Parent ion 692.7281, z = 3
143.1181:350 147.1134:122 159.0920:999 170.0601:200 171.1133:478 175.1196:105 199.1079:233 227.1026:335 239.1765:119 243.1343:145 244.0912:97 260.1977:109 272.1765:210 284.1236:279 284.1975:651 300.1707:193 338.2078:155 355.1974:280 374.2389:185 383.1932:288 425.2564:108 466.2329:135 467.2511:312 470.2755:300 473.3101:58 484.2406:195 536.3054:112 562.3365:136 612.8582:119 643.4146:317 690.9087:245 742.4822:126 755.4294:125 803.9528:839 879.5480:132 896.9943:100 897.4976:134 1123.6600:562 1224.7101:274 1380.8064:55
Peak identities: a2 at 143.1181, y1 at 147.1134, imm W at 159.0920, b2 at 171.1133, internal-TP at 199.1079, internal-PE at 227.1026, y2 at 260.1977, internal-IW-28 at 272.1765, internal-PEG at 284.1236, b3 at 284.1975, internal-IW at 300.1707, internal-GVTP at 355.1974, y3 at 374.2389, internal-PEGV at 383.1932, b4 at 470.2755, y4 at 473.3101, internal-PEGVT at 484.2406, y10^2 at 562.3365, y11^2 at 612.8582, y6 at 643.4146, y13^2 at 690.9087, y7 at 742.4822, y14^2 at 755.4294, y15^2 at 803.9528, y8 at 879.5480, y16^2 at 896.9943, y16^2 isotope at 897.4976, y10 at 1123.6600, y11 at 1224.7101, y13 at 1380.8064
Possible identities:
1) GIIWPEGVTPFHVGIVNLK (confidence 99%)
Modifications: none | Cleavages seen: 14 of 18 | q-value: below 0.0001 | Organism: Paracoccus denitrificans | Neutral mass: 2075.162 Da | Order not fixed by the main ion series: G1-I2, G7-V8, P10-F11, G14-I15

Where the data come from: Material from Paracoccus denitrificans PD1222 was analysed. Sample conditions: strain: PD1222; material: cells; time: mid-exponential phase; extract: SDS lysate, tryptic peptides (SP3). The peptides result from digestion with trypsin. Instrument used: Q Exactive.